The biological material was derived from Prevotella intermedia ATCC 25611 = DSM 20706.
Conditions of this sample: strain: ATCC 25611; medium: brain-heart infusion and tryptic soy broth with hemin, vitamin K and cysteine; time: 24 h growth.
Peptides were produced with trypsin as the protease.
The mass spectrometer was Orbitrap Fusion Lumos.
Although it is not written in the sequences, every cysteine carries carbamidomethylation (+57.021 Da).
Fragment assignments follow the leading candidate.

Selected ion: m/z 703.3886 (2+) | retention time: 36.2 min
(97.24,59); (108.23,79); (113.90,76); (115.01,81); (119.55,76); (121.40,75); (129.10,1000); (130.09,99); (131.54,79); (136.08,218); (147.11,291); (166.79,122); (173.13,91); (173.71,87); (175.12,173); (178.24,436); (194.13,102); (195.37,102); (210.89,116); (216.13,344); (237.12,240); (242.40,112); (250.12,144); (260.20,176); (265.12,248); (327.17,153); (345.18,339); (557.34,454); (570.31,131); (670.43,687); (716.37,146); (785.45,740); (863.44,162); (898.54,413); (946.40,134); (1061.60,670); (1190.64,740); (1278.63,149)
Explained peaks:
- 175.12: y1+ +R
- 557.34: y5+
- 670.43: y6+ +I
- 785.45: y7+ +D
- 898.54: y8+ +I
- 1061.60: y9+ +Y
- 1190.64: y10+ +E
- 216.13: b2+ +SK
- 345.18: b3+ +E
- 327.17: b3-H2O+
- 136.08: immonium Y
Proposed peptide: SKEYIDIPAITR (confidence 99%)
PTMs: none; Formula: C63H104N16O20; Theoretical neutral mass: 1404.7613 Da; Explained intensity: 52%; Bond coverage: 7 of 11; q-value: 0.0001; Observed mass: 1404.763 Da; Residues the ladder does not order: S1-K2, P8-T11